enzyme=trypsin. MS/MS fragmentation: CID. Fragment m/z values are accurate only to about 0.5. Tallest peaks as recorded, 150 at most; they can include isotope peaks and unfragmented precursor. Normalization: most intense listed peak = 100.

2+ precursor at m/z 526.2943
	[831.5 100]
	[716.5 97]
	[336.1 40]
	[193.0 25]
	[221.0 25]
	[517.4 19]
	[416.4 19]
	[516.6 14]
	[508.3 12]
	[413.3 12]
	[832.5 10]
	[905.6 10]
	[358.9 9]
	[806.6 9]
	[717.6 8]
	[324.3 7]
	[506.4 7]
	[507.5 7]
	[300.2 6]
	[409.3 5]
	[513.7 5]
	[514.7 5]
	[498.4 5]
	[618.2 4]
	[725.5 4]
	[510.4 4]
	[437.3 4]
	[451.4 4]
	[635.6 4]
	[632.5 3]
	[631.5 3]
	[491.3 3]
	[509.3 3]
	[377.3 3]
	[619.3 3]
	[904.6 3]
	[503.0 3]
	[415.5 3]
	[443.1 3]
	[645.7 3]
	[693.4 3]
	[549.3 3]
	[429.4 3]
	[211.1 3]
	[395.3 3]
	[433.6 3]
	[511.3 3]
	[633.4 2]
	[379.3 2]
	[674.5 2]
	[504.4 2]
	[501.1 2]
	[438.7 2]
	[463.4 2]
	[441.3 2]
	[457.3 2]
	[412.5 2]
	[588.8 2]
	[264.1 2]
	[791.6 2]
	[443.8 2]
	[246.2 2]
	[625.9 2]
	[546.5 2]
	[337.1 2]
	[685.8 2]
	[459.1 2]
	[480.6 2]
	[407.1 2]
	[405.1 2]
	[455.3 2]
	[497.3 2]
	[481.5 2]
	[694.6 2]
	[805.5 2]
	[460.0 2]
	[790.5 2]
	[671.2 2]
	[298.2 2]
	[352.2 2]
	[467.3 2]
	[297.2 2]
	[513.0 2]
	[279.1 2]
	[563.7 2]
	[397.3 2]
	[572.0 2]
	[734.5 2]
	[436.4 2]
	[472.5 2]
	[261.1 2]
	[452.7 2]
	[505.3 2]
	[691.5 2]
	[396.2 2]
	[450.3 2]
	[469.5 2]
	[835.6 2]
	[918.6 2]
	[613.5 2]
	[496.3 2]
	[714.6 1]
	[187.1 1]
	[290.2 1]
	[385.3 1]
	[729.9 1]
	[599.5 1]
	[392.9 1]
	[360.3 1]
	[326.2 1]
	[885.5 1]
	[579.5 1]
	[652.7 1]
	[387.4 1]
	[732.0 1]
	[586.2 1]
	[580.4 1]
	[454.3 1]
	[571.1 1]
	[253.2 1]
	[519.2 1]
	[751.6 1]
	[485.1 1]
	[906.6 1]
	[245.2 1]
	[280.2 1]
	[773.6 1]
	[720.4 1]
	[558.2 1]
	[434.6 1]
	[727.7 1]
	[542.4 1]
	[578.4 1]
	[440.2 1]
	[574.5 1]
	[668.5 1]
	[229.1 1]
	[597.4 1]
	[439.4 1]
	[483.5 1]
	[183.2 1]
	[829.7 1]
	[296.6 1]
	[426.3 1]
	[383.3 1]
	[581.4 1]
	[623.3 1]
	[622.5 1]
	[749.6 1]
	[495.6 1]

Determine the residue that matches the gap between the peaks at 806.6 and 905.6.
The observed gap, 99.0, agrees with the residue mass of valine (V), 99.1.

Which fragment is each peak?
506.4  y4
716.5  y6
358.9  y6++
831.5  y7
416.4  y7++
221.0  b2
336.1  b3
693.4  b6
806.6  b7
905.6  b8
193.0  a2
517.4  precursor-H2O++
717.6  y6 isotope
832.5  y7 isotope
906.6  b8 isotope

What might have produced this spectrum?
GYDPIFIVK (prob. 0.99)

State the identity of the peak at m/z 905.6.
The ion b8 gives the peak at m/z 905.6; it corresponds to the first 8 residues (GYDPIFIV), charge 1+.